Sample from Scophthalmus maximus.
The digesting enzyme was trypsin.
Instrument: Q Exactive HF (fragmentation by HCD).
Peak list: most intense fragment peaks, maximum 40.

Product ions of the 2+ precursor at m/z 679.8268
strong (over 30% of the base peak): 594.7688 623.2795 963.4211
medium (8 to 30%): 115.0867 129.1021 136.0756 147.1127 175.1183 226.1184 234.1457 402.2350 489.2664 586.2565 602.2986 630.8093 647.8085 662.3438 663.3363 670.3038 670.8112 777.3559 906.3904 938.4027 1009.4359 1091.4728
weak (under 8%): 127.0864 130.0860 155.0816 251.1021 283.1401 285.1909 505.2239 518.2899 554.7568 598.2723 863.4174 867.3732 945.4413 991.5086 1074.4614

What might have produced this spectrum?
LGPQGEC[Carbamidomethyl]QSPASK
Confidence in the match: 0.90

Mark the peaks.
GP-CO internal	127.0864
y1-H2O+	129.1021
y1-NH3+	130.0860
y1+	147.1127
GP internal	155.0816
PQ internal	226.1184
y2+	234.1457
GPQ internal	283.1401
y4+	402.2350
y5+	489.2664
y11-NH3++	586.2565
y11++	594.7688
y12++	623.2795
precursor-H2O++	670.8112
y7+	777.3559
y8+	906.3904
y9+	963.4211
y10+	1091.4728

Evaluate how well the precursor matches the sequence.
That is an error of +6.9 ppm, since the calculated m/z is 679.8221.

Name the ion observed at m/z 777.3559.
It is y7+ at m/z 777.3559: the last 7 residues (CQSPASK), charge 1+.

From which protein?
Putative nuclear GTPase SLIP-GC-like (LOC118288793, A0A2U9CWQ2), residues 111 to 123.